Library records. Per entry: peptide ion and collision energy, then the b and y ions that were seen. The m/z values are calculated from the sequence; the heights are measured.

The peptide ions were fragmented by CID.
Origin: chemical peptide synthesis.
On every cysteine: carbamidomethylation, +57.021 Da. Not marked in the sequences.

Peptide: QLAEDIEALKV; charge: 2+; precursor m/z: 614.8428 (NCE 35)
m/z 242.150 (23) b2
m/z 246.181 (100) y2
m/z 313.187 (12) b3
m/z 359.265 (17) y3
m/z 430.302 (41) y4
m/z 442.230 (17) b4
m/z 458.753 (5) y8²⁺
m/z 494.271 (10) y9²⁺
m/z 550.814 (14) y10²⁺
m/z 556.303 (31) b10²⁺
m/z 557.257 (7) b5
m/z 559.345 (52) y5
m/z 670.341 (17) b6
m/z 672.429 (30) y6
m/z 787.456 (51) y7
m/z 799.383 (12) b7
m/z 870.420 (12) b8
m/z 916.499 (29) y8
m/z 983.504 (84) b9
m/z 987.536 (76) y9
m/z 1100.620 (2) y10

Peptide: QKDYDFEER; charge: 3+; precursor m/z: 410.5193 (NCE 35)
m/z 129.084 (6) b2²⁺
m/z 175.119 (22) y1
m/z 186.598 (6) b3²⁺
m/z 217.106 (4) y3²⁺
m/z 290.640 (45) y4²⁺
m/z 304.162 (59) y2
m/z 325.643 (27) b5²⁺
m/z 348.153 (6) y5²⁺
m/z 372.188 (12) b3
m/z 399.177 (100) b6²⁺
m/z 429.685 (6) y6²⁺
m/z 433.204 (86) y3
m/z 463.698 (8) b7²⁺
m/z 487.199 (4) y7²⁺
m/z 528.219 (12) b8²⁺
m/z 535.251 (6) b4
m/z 551.246 (10) y8²⁺
m/z 580.273 (49) y4
m/z 650.278 (14) b5
m/z 695.299 (4) y5

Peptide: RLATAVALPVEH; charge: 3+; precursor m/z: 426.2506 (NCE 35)
m/z 156.077 (3) y1
m/z 241.124 (16) y4²⁺
m/z 257.161 (2) b5²⁺
m/z 270.192 (1) b2
m/z 297.666 (13) y5²⁺
m/z 306.695 (8) b6²⁺
m/z 333.184 (15) y6²⁺
m/z 341.230 (3) b3
m/z 342.214 (44) b7²⁺
m/z 382.719 (8) y7²⁺
m/z 384.188 (2) y3
m/z 398.756 (75) b8²⁺
m/z 418.237 (2) y8²⁺
m/z 442.277 (1) b4
m/z 447.282 (2) b9²⁺
m/z 481.241 (100) y4
m/z 496.816 (4) b10²⁺
m/z 504.280 (2) y10²⁺
m/z 513.314 (18) b5
m/z 560.822 (2) y11²⁺
m/z 561.338 (4) b11²⁺
m/z 594.325 (17) y5
m/z 612.383 (14) b6
m/z 665.362 (15) y6
m/z 683.420 (40) b7
m/z 796.504 (5) b8

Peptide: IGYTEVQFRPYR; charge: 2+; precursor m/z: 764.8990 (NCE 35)
m/z 334.176 (5) b3
m/z 338.182 (2) y2
m/z 433.735 (19) y6²⁺
m/z 435.224 (95) b4
m/z 483.269 (100) y7²⁺
m/z 547.785 (5) b9²⁺
m/z 564.266 (9) b5
m/z 591.336 (9) y4
m/z 596.311 (2) b10²⁺
m/z 598.315 (19) y9²⁺
m/z 663.335 (9) b6
m/z 677.843 (3) b11²⁺
m/z 679.846 (30) y10²⁺
m/z 708.357 (22) y11²⁺
m/z 738.405 (20) y5
m/z 791.393 (11) b7
m/z 866.463 (12) y6
m/z 938.462 (8) b8
m/z 965.532 (16) y7
m/z 1094.563 (94) b9
m/z 1191.616 (3) b10
m/z 1354.679 (44) b11

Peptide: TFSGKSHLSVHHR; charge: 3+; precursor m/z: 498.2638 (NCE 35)
m/z 175.119 (5) y1
m/z 225.122 (3) y3²⁺
m/z 249.123 (14) b2
m/z 274.656 (2) y4²⁺
m/z 312.178 (5) y2
m/z 318.172 (4) y5²⁺
m/z 336.155 (2) b3
m/z 373.185 (4) b7²⁺
m/z 374.714 (19) y6²⁺
m/z 429.727 (5) b8²⁺
m/z 449.237 (12) y3
m/z 473.243 (5) b9²⁺
m/z 486.760 (26) y8²⁺
m/z 522.777 (2) b10²⁺
m/z 548.305 (6) y4
m/z 550.807 (5) y9²⁺
m/z 579.318 (13) y10²⁺
m/z 591.307 (6) b11²⁺
m/z 608.304 (2) b6
m/z 622.834 (100) y11²⁺
m/z 635.337 (19) y5
m/z 659.836 (9) b12²⁺
m/z 696.368 (7) y12²⁺
m/z 745.363 (6) b7
m/z 748.421 (3) y6

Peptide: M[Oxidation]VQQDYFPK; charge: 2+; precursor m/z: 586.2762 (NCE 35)
m/z 244.166 (49) y2
m/z 247.111 (16) b2
m/z 375.170 (20) b3
m/z 391.234 (34) y3
m/z 463.224 (9) y7²⁺
m/z 503.228 (7) b4
m/z 512.759 (3) y8²⁺
m/z 554.297 (100) y4
m/z 618.255 (14) b5
m/z 669.324 (19) y5
m/z 781.319 (17) b6
m/z 797.383 (41) y6
m/z 925.441 (68) y7
m/z 928.387 (45) b7
m/z 1024.510 (5) y8
m/z 1025.440 (6) b8